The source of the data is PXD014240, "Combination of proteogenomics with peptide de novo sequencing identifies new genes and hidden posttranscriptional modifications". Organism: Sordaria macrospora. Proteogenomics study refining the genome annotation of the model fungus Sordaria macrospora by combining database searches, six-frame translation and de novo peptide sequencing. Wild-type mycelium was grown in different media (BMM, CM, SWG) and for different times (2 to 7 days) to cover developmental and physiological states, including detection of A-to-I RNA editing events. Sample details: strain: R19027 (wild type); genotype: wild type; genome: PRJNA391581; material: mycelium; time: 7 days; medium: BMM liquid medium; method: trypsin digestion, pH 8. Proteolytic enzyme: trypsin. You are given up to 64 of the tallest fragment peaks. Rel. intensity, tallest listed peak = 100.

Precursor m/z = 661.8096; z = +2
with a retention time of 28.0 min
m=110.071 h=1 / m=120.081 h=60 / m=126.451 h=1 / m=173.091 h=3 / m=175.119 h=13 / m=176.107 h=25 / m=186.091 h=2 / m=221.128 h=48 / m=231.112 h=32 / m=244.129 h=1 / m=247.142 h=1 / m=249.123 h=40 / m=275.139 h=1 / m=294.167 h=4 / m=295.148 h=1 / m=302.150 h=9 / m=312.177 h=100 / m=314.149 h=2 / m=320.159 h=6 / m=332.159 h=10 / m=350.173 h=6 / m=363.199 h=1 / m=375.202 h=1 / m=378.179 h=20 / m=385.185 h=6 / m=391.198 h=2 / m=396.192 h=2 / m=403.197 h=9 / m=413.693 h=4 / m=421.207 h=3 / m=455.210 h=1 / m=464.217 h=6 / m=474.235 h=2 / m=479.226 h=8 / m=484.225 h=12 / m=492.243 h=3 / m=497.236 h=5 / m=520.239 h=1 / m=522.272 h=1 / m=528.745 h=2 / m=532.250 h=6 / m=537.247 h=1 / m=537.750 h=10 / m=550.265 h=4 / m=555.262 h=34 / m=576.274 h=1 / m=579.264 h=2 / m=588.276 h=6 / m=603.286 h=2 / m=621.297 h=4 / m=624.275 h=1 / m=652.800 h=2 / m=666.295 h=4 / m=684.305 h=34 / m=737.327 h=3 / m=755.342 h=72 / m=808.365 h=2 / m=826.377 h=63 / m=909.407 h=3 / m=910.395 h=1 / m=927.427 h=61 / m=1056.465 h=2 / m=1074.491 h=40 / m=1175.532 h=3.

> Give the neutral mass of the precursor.
1321.605 Da, found by subtracting 1.00728 from the m/z and multiplying the difference by 2.

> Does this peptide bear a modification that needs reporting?
No, none to report.

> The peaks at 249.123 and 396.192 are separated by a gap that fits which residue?
Delta = 147.069; match: phenylalanine (F) (residue mass 147.068).

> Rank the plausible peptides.
FTFTAAEAGDHR, near certain, 99%

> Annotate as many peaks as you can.
y1: 175.119
y2: 312.177
y4: 484.225
y5: 555.262
y6: 684.305
y7: 755.342
y8: 826.377
y8++: 413.693
y9: 927.427
y9++: 464.217
y10: 1074.491
y10++: 537.750
y11: 1175.532
y11++: 588.276
b2: 249.123
b3: 396.192
b4: 497.236
y2-H2O: 294.167
y2-NH3: 295.148
y5-H2O: 537.247
y6-H2O: 666.295
y7-H2O: 737.327
y8-H2O: 808.365
y9-H2O: 909.407
y9-NH3: 910.395
y9-H2O++: 455.210
y10-H2O++: 528.745
y11-H2O++: 579.264
b2-H2O: 231.112
b4-H2O: 479.226
b5-H2O: 550.265
b6-H2O: 621.297
a2: 221.128
precursor-H2O++: 652.800
int. TA: 173.091
int. TAA: 244.129
int. FTA-H2O: 302.150
int. FTA: 320.159
int. TFT-H2O: 332.159
int. TFT: 350.173
int. FTAA: 391.198
int. TFTA: 421.207
imm. H: 110.071
imm. F: 120.081